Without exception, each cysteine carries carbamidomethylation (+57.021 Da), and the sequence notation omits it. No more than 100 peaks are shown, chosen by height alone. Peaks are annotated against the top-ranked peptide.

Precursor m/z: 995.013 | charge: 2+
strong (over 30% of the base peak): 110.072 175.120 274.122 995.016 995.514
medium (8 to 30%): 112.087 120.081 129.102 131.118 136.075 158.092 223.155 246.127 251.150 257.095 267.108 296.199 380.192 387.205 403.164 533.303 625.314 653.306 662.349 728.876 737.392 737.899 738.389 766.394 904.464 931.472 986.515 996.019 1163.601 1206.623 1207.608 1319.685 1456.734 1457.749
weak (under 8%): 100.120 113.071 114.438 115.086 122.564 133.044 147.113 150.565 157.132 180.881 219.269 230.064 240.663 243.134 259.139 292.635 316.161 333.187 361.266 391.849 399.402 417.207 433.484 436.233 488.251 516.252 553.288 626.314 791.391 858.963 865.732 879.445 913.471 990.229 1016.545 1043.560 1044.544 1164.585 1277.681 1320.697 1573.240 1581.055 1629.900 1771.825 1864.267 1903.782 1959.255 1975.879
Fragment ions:
110.072	immonium H
112.087	immonium R-17
133.044	immonium C(cam)
136.075	immonium Y
158.092	y1-17
175.120	y1
223.155	int. HI-28
243.134	int. LE
246.127	a2
251.150	int. HI
259.139	y2-17
267.108	int. EH
274.122	b2
316.161	y3-17
333.187	y3
380.192	int. LEH
387.205	b3
403.164	int. CLE
417.207	y4-17
488.251	a4
516.252	b4
533.303	y5
625.314	a5
626.314	a5 13C
653.306	b5
662.349	y6
728.876	b11^2
737.392	y12^2
737.899	y12^2 13C
766.394	b6
791.391	y7
904.464	y8
986.515	parent-17^2
995.016	parent^2
995.514	parent^2 13C
996.019	parent^2 13C2
1043.560	y9-17
1206.623	y10-17
1319.685	y11-17
1320.697	y11-17 13C
1456.734	b11
1457.749	b11 13C
Top candidate: LCLEHIYRLEEVTGTR (confidence 99%)
PTMs: only the fixed ones | Formula: C86H141N25O27S | Calculated mass: 1988.0149 Da | Bonds covered: 11 of 15 | Observed mass: 1988.011 Da | Order not fixed by the main ion series: L1-C2, Y7-R8, V12-T13, G14-T15

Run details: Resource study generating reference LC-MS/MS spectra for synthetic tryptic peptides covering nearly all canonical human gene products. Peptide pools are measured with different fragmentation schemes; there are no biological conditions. Sample details: run type: standard. Acquired with HCD fragmentation. Origin: chemical peptide synthesis.